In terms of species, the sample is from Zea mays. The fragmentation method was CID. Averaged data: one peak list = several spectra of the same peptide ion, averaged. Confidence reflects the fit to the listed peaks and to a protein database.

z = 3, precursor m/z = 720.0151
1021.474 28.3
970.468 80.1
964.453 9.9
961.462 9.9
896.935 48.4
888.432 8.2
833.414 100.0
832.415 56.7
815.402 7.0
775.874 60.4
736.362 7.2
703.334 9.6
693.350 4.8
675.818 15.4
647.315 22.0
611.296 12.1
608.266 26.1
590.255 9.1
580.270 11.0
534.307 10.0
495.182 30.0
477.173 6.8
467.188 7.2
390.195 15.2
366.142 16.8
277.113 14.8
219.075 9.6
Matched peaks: 833.414: y7, 970.468: y17++, 775.874: y14++, 832.415: y15++, 896.935: y16++, 495.182: b4, 1021.474: y9, 608.266: b5, 647.315: y17+++, 366.142: b3, 675.818: y12++, 390.195: internal FEL, 277.113: internal FE, 611.296: y11++, 580.270: a5, 534.307: y4, 964.453: y8, 961.462: y17-H2O++, 703.334: b6-H2O, 219.075: b2, 590.255: b5-H2O, 736.362: y6, 467.188: a4, 815.402: y7-H2O, 477.173: b4-H2O
Potential peptides:
1. SMFELLSESLGMPSDHLHK | 99%
Formula: C94H148N24O30S2 | Bond coverage: 11 of 18 | Residues whose order the peaks leave open: S1-M2, L6-S7, S9-L10, S14-D15, H16-K19